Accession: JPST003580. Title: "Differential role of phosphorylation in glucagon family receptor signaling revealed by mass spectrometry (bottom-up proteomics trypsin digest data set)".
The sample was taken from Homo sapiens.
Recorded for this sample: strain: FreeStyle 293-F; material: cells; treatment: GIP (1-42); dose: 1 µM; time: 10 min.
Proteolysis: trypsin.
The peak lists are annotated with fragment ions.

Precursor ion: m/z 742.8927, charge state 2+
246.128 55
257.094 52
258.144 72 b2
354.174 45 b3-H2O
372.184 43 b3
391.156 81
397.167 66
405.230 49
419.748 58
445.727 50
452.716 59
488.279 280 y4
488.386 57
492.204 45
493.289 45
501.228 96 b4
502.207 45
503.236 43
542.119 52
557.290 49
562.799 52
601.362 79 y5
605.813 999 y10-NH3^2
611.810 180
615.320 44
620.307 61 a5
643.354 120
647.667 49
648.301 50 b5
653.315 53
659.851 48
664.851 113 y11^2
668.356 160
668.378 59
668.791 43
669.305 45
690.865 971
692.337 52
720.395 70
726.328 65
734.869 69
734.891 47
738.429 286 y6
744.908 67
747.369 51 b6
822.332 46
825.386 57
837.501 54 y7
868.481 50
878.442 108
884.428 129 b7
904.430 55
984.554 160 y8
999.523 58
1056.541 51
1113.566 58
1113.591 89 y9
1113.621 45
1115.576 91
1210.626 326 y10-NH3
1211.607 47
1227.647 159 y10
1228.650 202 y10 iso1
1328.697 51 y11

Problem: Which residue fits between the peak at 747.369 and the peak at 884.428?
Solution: They sit 137.059 apart, and that matches histidine (H) (residue mass 137.059).

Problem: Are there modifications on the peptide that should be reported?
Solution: Yes, the peptide bears carbamidomethylation on the N-terminus.

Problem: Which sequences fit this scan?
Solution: [+57.0215]-VTNEFVHINNLK, probability 0.85 / another sequence or form, probability 0.15

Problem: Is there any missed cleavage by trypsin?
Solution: There are none.

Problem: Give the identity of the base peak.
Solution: m/z 605.813: y10-NH3^2, the last 10 residues (NEFVHINNLK), charge 2+ after loss of ammonia.